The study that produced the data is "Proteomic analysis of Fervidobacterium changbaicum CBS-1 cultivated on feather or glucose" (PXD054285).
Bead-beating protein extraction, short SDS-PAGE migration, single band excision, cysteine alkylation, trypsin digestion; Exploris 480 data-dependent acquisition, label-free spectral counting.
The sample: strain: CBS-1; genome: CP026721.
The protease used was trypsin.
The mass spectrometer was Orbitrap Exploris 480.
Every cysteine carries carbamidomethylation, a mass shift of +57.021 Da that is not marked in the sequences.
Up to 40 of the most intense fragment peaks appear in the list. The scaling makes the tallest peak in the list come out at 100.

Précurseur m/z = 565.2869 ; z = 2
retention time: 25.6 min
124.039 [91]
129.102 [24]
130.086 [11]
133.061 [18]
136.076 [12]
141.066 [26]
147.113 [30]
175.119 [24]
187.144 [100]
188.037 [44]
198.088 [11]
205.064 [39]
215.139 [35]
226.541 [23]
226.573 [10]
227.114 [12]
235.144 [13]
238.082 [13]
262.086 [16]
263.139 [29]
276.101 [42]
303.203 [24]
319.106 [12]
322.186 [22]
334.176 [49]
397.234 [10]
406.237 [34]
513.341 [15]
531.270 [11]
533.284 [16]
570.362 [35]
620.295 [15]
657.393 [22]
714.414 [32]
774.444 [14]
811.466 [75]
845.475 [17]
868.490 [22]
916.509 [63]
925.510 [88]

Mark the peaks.
129.102: y1-H2O+, 130.086: y1-NH3+, 141.066: b2-CH4SO+, 147.113: y1+, 198.088: b3-CH4SO+, 205.064: b2+, 262.086: b3+, 303.203: y3+, 319.106: b4+, 397.234: y9-H2O++, 406.237: y9++, 513.341: y5+, 570.362: y6+, 657.393: y7+, 714.414: y8+, 811.466: y9+, 868.490: y10+, 925.510: y11+

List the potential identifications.
GM[Oxidation]GGPGSGPIGVK (confidence 99%)

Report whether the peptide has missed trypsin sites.
Zero missed sites.

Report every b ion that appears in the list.
b2, b3 and b4.

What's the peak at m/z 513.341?
mz=513.341; ion=y5+; description=the last 5 residues (PIGVK), charge 1+